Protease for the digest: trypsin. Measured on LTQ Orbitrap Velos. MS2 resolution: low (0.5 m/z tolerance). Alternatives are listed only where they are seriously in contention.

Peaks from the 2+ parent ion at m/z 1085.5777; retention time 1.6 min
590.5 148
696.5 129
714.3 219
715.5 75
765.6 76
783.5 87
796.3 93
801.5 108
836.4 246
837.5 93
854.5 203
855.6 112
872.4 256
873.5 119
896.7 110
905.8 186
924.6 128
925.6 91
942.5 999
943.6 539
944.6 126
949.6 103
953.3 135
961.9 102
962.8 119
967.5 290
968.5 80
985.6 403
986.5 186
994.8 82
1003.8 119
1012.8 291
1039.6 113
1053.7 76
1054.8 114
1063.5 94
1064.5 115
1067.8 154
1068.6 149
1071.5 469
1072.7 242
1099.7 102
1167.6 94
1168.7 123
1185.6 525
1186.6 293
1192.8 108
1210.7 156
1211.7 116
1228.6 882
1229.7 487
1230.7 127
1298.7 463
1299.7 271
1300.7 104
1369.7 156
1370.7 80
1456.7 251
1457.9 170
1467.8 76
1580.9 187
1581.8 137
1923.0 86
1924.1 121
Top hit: IVDTLTASALNEPAALSAALTQ
Est. probability: 90%
Formula: C94H160N24O34; Calculated mass: 2169.1529 Da; Mass error: -5.5 ppm; Bond coverage: 9 of 21; Neutral mass: 2169.141 Da
Ion assignments:
ion	m/z
y10	942.5
y11	1071.5
y12	1185.6
y13	1298.7
y14	1369.7
y15	1456.7
b7	714.3
b8	801.5
b9	872.4
b10	985.6
b11	1099.7
b12	1228.6
b15	1467.8
b16	1580.9
b20	1923.0
y11-H2O	1053.7
b7-H2O	696.5
b8-H2O	783.5
b9-H2O	854.5
b10-H2O	967.5
b12-H2O	1210.7
b7 M+1	715.5
b9-H2O M+1	855.6
b9 M+1	873.5
y10 M+1	943.6
b10 M+1	986.5
y11 M+1	1072.7
y12 M+1	1186.6
b12-H2O M+1	1211.7
b12 M+1	1229.7
y13 M+1	1299.7
y14 M+1	1370.7
y15 M+1	1457.9
b16 M+1	1581.8
b20 M+1	1924.1